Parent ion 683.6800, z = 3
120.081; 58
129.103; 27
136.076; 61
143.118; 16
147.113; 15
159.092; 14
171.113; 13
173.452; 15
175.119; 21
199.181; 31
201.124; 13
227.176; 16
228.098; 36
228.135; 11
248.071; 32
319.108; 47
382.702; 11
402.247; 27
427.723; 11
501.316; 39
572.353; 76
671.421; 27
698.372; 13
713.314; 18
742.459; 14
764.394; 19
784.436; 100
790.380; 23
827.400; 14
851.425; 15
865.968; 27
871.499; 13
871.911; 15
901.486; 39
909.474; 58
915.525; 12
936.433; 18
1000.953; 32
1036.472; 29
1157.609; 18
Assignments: y1 +R at 175.119; y10 at 1157.609; y14++ at 784.436; y15++ +Y at 865.968; y16++ +A at 901.486; b2 +SC[Carbamidomethyl] at 248.071; b3 +A at 319.108; immonium Y at 136.076
Peptide matches:
1. SC[Carbamidomethyl]AYPSLIAQLEC[Carbamidomethyl]GPVKR, probability 0.90
Calculated monoisotopic mass: 2048.0183 Da
Error: -0.1 ppm
Precursor neutral mass: 2048.018 Da

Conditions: Proteomic stable isotope probing was used to identify active members of mouse cecal microbiota that assimilate carbon from glucose. Cecal microbiota were incubated anaerobically in deoxygenated M9 medium with 100% U-13C glucose, and proteins were analysed by metaproteomics to measure 13C incorporation. The sample: organism: mouse cecal microbiota; treatment: 100% U-13C glucose labelling; medium: deoxygenated M9 medium with 0.3 g/L sodium thioglycolate; setting: anaerobic incubation. Enzyme used for proteolysis: trypsin. Precursors were fragmented using HCD; instrument: Orbitrap Fusion Lumos.